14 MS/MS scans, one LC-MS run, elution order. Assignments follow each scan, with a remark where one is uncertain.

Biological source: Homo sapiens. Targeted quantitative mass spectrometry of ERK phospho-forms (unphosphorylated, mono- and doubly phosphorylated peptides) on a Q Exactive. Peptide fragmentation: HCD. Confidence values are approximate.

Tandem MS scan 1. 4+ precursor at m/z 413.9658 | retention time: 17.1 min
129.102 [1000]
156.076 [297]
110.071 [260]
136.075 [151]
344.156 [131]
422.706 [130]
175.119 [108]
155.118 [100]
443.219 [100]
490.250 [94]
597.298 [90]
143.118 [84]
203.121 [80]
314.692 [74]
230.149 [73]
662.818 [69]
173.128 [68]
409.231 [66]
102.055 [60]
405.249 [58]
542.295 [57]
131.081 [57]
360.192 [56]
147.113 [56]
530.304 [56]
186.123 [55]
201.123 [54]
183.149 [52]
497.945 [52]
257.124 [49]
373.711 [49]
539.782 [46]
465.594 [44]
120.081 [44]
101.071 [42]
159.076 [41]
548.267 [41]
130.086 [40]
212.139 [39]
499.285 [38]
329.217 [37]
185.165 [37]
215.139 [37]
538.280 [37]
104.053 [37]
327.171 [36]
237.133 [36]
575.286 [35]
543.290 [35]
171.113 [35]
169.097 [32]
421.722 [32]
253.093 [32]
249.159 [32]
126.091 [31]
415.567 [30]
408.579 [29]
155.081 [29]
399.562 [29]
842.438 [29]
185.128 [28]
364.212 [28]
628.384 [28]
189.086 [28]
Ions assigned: 156.08: y1; 110.07: imm(H); 344.16: y3; 443.22: y4; 490.25: y9^2; 597.30: y11^2; 230.15: b2; 662.82: y12^2; 542.30: y5; 360.19: y10^3; 257.12: y2; 539.78: y10^2; 212.14: b2-H2O; 329.22: b3; 104.05: imm(M); 327.17: y9^3; 575.29: b5; 421.72: y8^2; 842.44: y8; 364.21: y7^2
Candidate sequences:
  TKVMDVHDGKVVSTH | 99%
Neutral mass: 1651.834 Da

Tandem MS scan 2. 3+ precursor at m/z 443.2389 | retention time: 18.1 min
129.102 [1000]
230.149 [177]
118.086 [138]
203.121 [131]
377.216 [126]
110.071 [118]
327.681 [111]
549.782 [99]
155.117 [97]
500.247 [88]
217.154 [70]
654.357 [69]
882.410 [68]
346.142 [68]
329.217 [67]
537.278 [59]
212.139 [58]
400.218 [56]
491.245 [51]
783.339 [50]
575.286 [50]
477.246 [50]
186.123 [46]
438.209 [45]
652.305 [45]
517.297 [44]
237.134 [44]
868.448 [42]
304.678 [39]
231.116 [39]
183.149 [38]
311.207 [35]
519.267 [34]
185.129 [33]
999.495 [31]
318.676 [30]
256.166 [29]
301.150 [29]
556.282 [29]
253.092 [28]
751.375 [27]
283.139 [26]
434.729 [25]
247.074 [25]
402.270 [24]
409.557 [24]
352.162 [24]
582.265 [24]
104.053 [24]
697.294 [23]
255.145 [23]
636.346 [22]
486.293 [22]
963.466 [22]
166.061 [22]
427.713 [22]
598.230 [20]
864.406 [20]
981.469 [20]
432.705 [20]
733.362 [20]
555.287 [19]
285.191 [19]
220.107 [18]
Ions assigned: 230.15: b2; 118.09: y1; 377.22: y7^2; 110.07: imm(H); 327.68: y6^2; 549.78: y10^2; 500.25: y9^2; 217.15: y2; 654.36: y6; 346.14: internal-VMD; 329.22: b3; 212.14: b2-H2O; 400.22: internal-DGKV; 491.25: y9-H2O^2; 575.29: b5; 438.21: internal-HDGK; 517.30: y5; 868.45: y8; 311.21: b3-H2O; 999.50: y9; 318.68: y6-H2O^2; 301.15: internal-DGK; 556.28: b10^2; 434.73: y8^2; 402.27: y4; 409.56: y11^3; 352.16: internal-DVH; 104.05: imm(M); 636.35: y6-H2O; 285.19: internal-GKV
Candidate sequences:
  TKVMDVHDGKVV | 99%
Neutral mass: 1326.695 Da

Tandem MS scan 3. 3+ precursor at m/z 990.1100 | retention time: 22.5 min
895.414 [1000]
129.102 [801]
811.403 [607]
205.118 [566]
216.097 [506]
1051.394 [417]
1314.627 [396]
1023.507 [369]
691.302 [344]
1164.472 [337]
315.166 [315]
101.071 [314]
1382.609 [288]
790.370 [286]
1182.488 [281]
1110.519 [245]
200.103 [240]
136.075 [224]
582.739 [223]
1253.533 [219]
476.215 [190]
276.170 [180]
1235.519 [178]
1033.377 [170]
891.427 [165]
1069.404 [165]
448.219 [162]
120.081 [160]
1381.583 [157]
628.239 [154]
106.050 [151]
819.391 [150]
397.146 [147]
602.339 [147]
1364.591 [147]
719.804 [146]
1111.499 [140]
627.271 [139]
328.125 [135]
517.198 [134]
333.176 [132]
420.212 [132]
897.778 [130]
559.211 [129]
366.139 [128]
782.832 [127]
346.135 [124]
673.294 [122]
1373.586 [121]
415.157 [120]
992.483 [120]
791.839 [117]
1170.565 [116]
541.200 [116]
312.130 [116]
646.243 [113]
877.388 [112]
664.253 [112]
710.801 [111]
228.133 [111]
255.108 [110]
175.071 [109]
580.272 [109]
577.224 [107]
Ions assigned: 895.41: y9; 205.12: y2; 216.10: internal-SQ; 1051.39: b14-H2O; 1314.63: y13; 1023.51: y10; 1164.47: b15-H2O; 315.17: y3-H2O; 101.07: imm(Q); 1182.49: b15; 200.10: internal-AQ; 136.08: imm(Y); 1253.53: b16; 476.22: internal-PGTGY; 276.17: internal-FK; 1235.52: b16-H2O; 1069.40: b14; 120.08: imm(F); 1381.58: b17; 106.05: y1; 328.13: b5-H2O; 333.18: y3; 420.21: y4; 559.21: b8-H2O; 346.14: b5; 1373.59: b32-NH3^2; 415.16: b6-H2O; 1170.57: y11; 646.24: b9-H2O; 664.25: b9; 228.13: internal-QV; 175.07: b2; 577.22: b8
Candidate sequences:
  SSGGGSSGSSSGSSIAQGGSAGSFKPGTGYSQVS picked at isotope +1 | 90%
Neutral mass: 2967.308 Da (M+1 peak)

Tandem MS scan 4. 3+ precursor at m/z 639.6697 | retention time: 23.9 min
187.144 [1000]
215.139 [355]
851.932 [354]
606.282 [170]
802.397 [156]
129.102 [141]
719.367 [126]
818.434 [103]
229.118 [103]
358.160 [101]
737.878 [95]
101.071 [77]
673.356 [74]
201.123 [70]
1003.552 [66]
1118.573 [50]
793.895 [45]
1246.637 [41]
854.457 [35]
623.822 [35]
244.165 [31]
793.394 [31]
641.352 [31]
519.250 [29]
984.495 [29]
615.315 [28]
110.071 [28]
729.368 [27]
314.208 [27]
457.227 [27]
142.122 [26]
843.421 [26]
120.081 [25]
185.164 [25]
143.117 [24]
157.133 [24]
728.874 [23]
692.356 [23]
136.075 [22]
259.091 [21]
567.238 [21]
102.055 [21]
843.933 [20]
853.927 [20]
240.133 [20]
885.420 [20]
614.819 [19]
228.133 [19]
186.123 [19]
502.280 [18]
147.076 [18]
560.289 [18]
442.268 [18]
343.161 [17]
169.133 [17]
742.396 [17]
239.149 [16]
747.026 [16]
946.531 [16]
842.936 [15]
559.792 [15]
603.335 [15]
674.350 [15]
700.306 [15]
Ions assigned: 187.14: a2; 215.14: b2; 851.93: y15^2; 606.28: y5; 802.40: y14^2; 719.37: y6; 818.43: y7; 229.12: internal-VE; 358.16: internal-VEE; 737.88: y13^2; 101.07: imm(Q); 673.36: y12^2; 201.12: internal-IS; 1003.55: y9; 1118.57: y10; 793.90: y14-H2O^2 M+1; 1246.64: y11; 623.82: y11^2; 793.39: y14-H2O^2; 519.25: y4; 615.32: y11-NH3^2; 729.37: y13-NH3^2; 314.21: b3; 457.23: internal-VEEV; 843.42: y15-NH3^2; 728.87: y13-H2O^2; 259.09: y2-NH3; 102.06: imm(E); 614.82: y11-H2O^2; 228.13: internal-VQ; 186.12: internal-GK; 502.28: y9^2; 147.08: y1; 560.29: y10^2 M+1; 343.16: internal-VQD; 946.53: y8; 559.79: y10^2
Candidate sequences:
  TIVEEVQDGKVISSREQ | 99%
Neutral mass: 1915.987 Da

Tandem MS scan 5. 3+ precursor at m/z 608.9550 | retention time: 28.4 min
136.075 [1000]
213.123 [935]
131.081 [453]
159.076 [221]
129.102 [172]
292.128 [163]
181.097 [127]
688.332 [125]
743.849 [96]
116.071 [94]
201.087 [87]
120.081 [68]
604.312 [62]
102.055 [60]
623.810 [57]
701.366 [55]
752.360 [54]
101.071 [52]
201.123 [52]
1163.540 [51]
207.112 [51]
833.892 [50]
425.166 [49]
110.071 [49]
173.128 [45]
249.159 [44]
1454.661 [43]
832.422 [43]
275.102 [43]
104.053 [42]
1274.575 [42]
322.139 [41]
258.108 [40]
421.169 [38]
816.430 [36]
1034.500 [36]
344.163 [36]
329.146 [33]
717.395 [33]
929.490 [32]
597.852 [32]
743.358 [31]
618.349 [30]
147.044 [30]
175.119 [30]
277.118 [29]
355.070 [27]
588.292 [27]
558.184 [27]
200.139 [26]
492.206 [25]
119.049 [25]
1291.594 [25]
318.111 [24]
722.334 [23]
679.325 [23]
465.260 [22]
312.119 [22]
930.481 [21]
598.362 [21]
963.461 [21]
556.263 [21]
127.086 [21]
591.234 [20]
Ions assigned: 136.08: imm(Y); 213.12: y2; 131.08: a2; 159.08: b2; 292.13: internal-YQ; 688.33: y12^2; 743.85: y13-NH3^2; 116.07: y1; 201.09: internal-EA; 102.06: imm(E); 623.81: y11^2; 752.36: y13^2; 101.07: imm(Q); 201.12: internal-IS; 833.89: y14^2; 173.13: internal-IS-CO; 104.05: imm(M); 322.14: b3; 258.11: internal-QE; 421.17: internal-YQE; 816.43: y7; 344.16: y3; 329.15: internal-QEA; 743.36: y13-H2O^2; 588.29: y10^2; 492.21: internal-AYQE; 318.11: internal-AMD; 679.33: y12-H2O^2; 465.26: y8^2; 556.26: y14^3
Candidate sequences:
  SAYQEAMDISKKEMPP | 99%
Neutral mass: 1823.843 Da

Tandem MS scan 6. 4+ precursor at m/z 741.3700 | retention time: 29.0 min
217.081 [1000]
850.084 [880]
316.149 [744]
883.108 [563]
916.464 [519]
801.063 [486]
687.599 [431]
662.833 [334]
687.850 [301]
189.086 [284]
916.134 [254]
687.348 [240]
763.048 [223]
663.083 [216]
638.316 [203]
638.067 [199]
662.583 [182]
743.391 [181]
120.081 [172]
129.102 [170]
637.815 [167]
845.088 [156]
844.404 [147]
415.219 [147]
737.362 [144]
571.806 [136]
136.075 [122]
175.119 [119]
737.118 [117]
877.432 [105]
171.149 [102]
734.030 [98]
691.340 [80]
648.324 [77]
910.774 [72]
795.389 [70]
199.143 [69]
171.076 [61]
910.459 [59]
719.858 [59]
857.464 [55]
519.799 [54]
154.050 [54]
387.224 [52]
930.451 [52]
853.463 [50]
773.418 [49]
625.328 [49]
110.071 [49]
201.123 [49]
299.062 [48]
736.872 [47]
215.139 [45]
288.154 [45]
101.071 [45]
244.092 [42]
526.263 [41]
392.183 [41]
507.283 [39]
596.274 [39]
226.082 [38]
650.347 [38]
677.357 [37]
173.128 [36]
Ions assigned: 217.08: b2; 850.08: y22^3; 316.15: b3; 883.11: y23^3; 916.46: y24^3 M+1; 801.06: y21^3; 687.60: y24^4 M+1; 662.83: y23^4 M+1; 687.85: y24^4 M+2; 189.09: a2; 916.13: y24^3; 687.35: y24^4; 763.05: y20^3; 663.08: y23^4 M+2; 662.58: y23^4; 120.08: imm(F); 415.22: b4; 737.36: prec-NH3^4 M+1; 571.81: y10^2; 175.12: y1; 737.12: prec-NH3^4; 171.15: internal-VV-CO; 691.34: y18^3; 648.32: y17^3; 199.14: internal-VV; 857.46: y8; 387.22: a4; 736.87: prec-H2O^4; 288.15: a3; 101.07: imm(Q); 507.28: y9^2
Candidate sequences:
  SEVVFNSKEQGSWGREERGPGVPFQR | 90%
Neutral mass: 2961.451 Da

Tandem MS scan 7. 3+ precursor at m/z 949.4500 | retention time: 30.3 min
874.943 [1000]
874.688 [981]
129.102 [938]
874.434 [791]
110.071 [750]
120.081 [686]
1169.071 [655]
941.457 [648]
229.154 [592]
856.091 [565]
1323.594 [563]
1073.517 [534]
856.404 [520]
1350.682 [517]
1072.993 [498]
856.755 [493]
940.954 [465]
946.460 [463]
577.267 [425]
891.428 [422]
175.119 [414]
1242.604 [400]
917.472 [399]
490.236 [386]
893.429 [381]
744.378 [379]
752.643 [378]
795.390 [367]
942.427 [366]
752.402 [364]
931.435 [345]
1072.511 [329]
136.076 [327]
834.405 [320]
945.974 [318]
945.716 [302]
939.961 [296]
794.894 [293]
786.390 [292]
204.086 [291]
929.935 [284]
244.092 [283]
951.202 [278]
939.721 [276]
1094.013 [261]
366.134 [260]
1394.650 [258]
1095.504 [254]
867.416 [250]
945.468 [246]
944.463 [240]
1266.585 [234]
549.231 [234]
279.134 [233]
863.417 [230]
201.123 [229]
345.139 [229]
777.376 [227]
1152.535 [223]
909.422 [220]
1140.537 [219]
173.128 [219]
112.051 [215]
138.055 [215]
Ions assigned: 874.94: y22-NH3^2 M+1; 874.43: y22-NH3^2; 120.08: imm(F); 1169.07: y29^2; 941.46: b22-NH3^2; 1323.59: y17; 940.95: b22-H2O^2; 577.27: y7; 891.43: y11; 175.12: y1; 1242.60: y30^2; 490.24: y6; 931.44: y12-NH3; 834.41: y10; 244.09: b3-H2O; 1394.65: y18; 1095.50: y13; 867.42: b21-H2O^2; 1266.59: y16; 549.23: b6-H2O; 345.14: b4-H2O; 777.38: y9; 1152.54: y14; 1140.54: y28^2
Candidate sequences:
  SSSTFGGGSTRGGSLLAGGGGFGGGSLSGGGGSR | 90%
Neutral mass: 2845.328 Da

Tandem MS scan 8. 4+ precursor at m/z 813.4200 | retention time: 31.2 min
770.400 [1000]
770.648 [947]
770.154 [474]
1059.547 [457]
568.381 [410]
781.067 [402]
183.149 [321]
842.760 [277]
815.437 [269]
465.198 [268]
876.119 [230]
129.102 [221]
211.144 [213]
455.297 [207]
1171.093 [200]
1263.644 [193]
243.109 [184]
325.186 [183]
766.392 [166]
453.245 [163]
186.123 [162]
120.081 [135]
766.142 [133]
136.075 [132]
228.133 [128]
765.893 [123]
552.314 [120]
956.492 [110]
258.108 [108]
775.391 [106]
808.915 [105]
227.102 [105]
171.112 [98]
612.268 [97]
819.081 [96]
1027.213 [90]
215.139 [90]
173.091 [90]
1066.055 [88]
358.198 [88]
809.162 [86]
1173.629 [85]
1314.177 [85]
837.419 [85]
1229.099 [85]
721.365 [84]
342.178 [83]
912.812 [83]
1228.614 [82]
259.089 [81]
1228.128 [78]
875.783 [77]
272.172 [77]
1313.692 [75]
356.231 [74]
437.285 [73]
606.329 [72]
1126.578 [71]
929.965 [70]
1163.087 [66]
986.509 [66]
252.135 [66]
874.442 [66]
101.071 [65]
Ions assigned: 770.40: y28^4 M+1; 770.65: y28^4 M+2; 770.15: y28^4; 781.07: y21^3; 842.76: y23^3; 876.12: y24^3 M+1; 1171.09: y21^2; 1263.64: y23^2; 120.08: imm(F); 956.49: y26^3; 258.11: y2-H2O; 808.92: prec-NH3^4; 819.08: y22^3; 173.09: b2; 809.16: prec-NH3^4 M+1; 259.09: y2-NH3; 1228.13: y22^2; 875.78: y24^3; 929.97: y16^2; 986.51: y17^2; 252.14: b3-H2O; 101.07: imm(Q)
Candidate sequences:
  ATPLNQVANPNSAIFGGARPREEVVQKEQE picked at isotope +1 | 60%
  ATPLN[+0.9840]QVANPNSAIFGGARPREEVVQKEQE | 15%
  ATPLNQ[+0.9840]VANPNSAIFGGARPREEVVQKEQE | 5%
Neutral mass: 3249.651 Da (M+1 peak)

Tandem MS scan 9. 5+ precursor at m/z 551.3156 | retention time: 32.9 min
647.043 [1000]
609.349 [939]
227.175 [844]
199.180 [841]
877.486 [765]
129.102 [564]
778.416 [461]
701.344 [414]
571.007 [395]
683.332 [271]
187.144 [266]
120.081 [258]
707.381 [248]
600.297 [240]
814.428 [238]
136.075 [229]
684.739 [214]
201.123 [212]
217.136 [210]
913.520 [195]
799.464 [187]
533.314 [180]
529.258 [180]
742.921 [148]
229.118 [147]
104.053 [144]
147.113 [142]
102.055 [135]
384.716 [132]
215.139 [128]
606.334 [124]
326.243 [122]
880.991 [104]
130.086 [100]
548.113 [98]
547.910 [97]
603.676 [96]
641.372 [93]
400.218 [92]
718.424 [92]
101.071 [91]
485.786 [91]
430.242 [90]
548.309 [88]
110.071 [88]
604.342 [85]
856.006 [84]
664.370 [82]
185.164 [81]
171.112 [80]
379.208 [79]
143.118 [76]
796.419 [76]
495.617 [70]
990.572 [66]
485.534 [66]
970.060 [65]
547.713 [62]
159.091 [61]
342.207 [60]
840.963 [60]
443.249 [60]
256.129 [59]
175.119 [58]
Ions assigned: 647.04: y16^3; 609.35: y15^3; 227.18: internal-II; 199.18: internal-II-CO; 129.10: y1-H2O; 701.34: b7; 571.01: y14^3; 683.33: b7-H2O; 187.14: internal-TI-CO; 600.30: b6; 814.43: b8; 684.74: y17^3; 201.12: internal-ID-CO; 913.52: y15^2; 799.46: y13^2; 533.31: y13^3; 529.26: b5; 742.92: y12^2; 229.12: internal-ID; 147.11: y1; 102.06: imm(E); 215.14: internal-TI; 130.09: y1-NH3; 548.11: prec-NH3^5 M+1; 547.91: prec-NH3^5; 400.22: b4; 718.42: y18^3; 101.07: imm(Q); 548.31: prec-NH3^5 M+2; 856.01: y14^2; 796.42: b8-H2O; 495.62: y12^3; 970.06: y16^2; 547.71: prec-H2O^5; 443.25: internal-TIID; 256.13: b5-H2O^2
Candidate sequences:
  KGVDEATIIDILTKRNNAQRQQIK | 90%
Neutral mass: 2751.542 Da

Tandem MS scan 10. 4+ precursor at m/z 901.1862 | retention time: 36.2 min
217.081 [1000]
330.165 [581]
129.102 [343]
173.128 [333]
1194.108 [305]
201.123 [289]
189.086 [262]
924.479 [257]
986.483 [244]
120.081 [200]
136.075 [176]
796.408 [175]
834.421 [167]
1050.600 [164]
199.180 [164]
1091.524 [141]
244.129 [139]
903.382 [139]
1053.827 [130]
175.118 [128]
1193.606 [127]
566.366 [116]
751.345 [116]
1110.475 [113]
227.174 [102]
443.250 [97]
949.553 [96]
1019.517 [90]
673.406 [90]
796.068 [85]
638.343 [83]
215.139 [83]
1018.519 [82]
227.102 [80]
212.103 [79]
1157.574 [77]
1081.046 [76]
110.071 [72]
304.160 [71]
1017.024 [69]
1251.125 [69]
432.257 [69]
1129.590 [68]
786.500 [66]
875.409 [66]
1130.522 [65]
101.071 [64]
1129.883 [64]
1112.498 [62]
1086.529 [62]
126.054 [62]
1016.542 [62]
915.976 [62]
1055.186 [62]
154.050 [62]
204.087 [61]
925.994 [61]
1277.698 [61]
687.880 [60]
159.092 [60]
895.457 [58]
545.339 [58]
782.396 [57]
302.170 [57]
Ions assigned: 217.08: b2; 330.17: b3; 173.13: internal-LS-CO; 201.12: internal-LS; 189.09: a2; 924.48: y15^2; 986.48: y25^3; 120.08: imm(F); 136.08: imm(Y); 1050.60: y8; 199.18: internal-IL-CO; 1091.52: y28^3; 1053.83: y27^3; 175.12: y1; 227.17: internal-IL; 443.25: b4; 949.55: y7; 673.41: y5; 215.14: internal-LT; 212.10: internal-PN; 1157.57: y19^2; 304.16: y2; 432.26: y3; 101.07: imm(Q); 915.98: y15-NH3^2; 545.34: y4; 302.17: a3
Candidate sequences:
  SEILSDPSDDTKGFFDPNTEENLTYLQLKER | 90%
Neutral mass: 3600.716 Da

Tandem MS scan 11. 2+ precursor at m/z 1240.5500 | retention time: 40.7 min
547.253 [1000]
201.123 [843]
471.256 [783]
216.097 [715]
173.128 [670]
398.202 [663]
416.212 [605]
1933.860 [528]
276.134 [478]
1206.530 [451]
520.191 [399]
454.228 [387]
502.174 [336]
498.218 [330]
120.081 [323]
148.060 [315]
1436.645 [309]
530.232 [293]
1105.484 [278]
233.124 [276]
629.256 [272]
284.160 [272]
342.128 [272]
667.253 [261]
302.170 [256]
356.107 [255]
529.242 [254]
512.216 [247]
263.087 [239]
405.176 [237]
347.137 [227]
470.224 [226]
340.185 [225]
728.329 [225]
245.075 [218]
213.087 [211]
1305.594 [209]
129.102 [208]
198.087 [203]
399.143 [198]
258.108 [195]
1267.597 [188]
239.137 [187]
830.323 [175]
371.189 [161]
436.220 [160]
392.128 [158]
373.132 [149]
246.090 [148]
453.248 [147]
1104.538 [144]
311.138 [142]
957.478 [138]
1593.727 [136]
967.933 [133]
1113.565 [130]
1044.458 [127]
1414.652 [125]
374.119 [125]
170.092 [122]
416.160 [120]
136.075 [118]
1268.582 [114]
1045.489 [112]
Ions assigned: 547.25: b5; 201.12: b2; 216.10: internal-TN; 173.13: a2; 398.20: b4-H2O; 416.21: b4; 1933.86: y16; 276.13: internal-FQ; 1206.53: y9; 520.19: y4; 502.17: y4-H2O; 498.22: internal-PDEGV; 120.08: imm(F); 148.06: y1; 1436.65: y11; 530.23: b5-NH3; 1105.48: y8; 629.26: internal-PDEGVM; 284.16: b3-H2O; 342.13: internal-PDE; 667.25: y5; 302.17: b3; 529.24: b5-H2O; 263.09: y2; 405.18: internal-FQE; 347.14: internal-TNM; 245.08: y2-H2O; 213.09: internal-PD; 1305.59: y10; 198.09: internal-TN-H2O; 258.11: internal-QE; 830.32: y6; 392.13: y3; 373.13: internal-QED; 246.09: internal-NM; 311.14: internal-FY; 1044.46: b10; 374.12: y3-H2O; 136.08: imm(Y)
Candidate sequences:
  SLTNMPDEGVMVTKFYFQEDE | 99%
Neutral mass: 2479.085 Da

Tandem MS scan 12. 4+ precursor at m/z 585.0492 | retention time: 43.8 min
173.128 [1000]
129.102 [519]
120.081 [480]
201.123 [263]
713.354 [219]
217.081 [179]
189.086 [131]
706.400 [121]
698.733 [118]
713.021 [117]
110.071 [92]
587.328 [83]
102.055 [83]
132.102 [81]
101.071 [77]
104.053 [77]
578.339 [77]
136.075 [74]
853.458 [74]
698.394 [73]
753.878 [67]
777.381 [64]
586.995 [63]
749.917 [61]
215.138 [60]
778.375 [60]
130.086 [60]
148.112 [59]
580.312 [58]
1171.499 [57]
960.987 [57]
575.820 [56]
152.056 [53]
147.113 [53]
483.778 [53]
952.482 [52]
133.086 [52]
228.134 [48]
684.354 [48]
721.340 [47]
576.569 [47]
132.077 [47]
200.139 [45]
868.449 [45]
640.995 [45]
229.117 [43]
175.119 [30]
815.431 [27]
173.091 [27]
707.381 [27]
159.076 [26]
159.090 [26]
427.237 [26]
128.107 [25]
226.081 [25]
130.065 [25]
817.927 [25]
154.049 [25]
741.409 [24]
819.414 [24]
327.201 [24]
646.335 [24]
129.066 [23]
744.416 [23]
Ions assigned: 173.13: a2; 129.10: y1-H2O; 120.08: imm(F); 201.12: b2; 713.35: y17^3 M+1; 217.08: internal-SE; 189.09: internal-SE-CO; 706.40: y5; 713.02: y17^3; 102.06: imm(E); 101.07: imm(Q); 104.05: imm(M); 578.34: y4; 853.46: y6; 753.88: y11^2; 130.09: y1-NH3; 960.99: y15^2; 147.11: y1; 483.78: y7^2; 952.48: y15-NH3^2; 868.45: y13^2; 641.00: y15^3; 229.12: internal-DL; 427.24: y6^2; 817.93: y12^2
Candidate sequences:
  SLSEANTKFMFDLFQQFRK | 99%
Neutral mass: 2336.168 Da

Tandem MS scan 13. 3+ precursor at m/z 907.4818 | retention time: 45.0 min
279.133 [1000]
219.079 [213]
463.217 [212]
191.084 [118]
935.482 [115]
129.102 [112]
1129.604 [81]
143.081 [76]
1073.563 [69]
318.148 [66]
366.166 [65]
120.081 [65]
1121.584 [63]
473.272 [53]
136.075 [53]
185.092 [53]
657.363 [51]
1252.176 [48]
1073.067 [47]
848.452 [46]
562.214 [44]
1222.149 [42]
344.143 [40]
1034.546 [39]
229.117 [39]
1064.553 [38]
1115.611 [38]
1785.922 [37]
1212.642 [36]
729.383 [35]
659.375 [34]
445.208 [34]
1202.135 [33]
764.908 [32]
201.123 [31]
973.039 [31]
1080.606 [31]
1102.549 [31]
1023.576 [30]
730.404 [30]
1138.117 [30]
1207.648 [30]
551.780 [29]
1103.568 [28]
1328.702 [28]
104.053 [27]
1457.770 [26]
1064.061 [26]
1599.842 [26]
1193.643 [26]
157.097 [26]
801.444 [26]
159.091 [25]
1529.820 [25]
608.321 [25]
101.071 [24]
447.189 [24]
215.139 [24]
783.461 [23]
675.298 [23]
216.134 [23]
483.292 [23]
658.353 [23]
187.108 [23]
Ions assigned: 279.13: y2; 219.08: b2; 463.22: y4; 191.08: a2; 935.48: y9; 1129.60: b22^2; 143.08: internal-AA; 1073.56: b21^2 M+1; 318.15: b3; 366.17: y3; 1121.58: y11; 136.08: imm(Y); 185.09: internal-PS; 1073.07: b21^2; 848.45: y8; 562.21: b5; 344.14: internal-VED; 1034.55: y10; 229.12: internal-VE; 1064.55: b21-NH3^2; 1785.92: b17; 1212.64: b24-H2O^2; 729.38: b13^2; 445.21: y4-H2O; 1202.14: y23^2; 764.91: b14^2; 201.12: internal-VE-CO; 973.04: y19^2; 1102.55: b10; 1023.58: y20^2; 551.78: b10^2; 1103.57: y11-H2O; 1328.70: b12; 104.05: imm(M); 1457.77: b13; 1064.06: b21-H2O^2; 1599.84: b15; 1193.64: y23-NH3^2; 157.10: internal-PS-CO; 608.32: b11^2; 447.19: b4; 215.14: internal-IT; 675.30: b6; 216.13: internal-SK; 187.11: internal-SV
Candidate sequences:
  SMVEDITGLRLLEAASVSSKGLPSPY | 99%
Neutral mass: 2719.424 Da

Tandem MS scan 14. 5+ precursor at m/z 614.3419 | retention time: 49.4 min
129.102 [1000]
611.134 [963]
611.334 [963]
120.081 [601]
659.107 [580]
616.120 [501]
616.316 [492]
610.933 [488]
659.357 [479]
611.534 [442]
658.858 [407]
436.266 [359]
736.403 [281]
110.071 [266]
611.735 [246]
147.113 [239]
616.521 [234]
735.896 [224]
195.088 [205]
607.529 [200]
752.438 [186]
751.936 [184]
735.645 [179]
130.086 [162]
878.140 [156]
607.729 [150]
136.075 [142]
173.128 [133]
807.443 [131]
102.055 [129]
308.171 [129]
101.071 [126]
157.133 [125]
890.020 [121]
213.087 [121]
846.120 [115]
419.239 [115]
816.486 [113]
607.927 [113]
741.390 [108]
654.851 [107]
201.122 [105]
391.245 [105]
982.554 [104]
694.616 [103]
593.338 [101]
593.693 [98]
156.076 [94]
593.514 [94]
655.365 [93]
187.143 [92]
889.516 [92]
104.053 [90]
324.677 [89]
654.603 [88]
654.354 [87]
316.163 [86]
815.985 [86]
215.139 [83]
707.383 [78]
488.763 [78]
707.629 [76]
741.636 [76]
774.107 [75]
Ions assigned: 129.10: y1-H2O; 611.13: prec-NH3^5 M+1; 611.33: prec-NH3^5 M+2; 120.08: imm(F); 610.93: prec-NH3^5; 611.53: prec-NH3^5 M+3; 436.27: b4; 110.07: imm(H); 147.11: y1; 752.44: y12^2 M+1; 751.94: y12^2; 130.09: y1-NH3; 878.14: y22^3; 807.44: y20^3; 102.06: imm(E); 308.17: internal-LGH; 101.07: imm(Q); 890.02: y14^2 M+1; 419.24: b4-NH3; 816.49: y13^2 M+1; 982.55: y16^2; 655.37: y16^3; 889.52: y14^2; 324.68: b6^2; 316.16: b6-NH3^2; 815.99: y13^2; 488.76: b9^2
Candidate sequences:
  KLGHPDTLNQGEFKELVRKDLQNFLK | 90%
Neutral mass: 3066.673 Da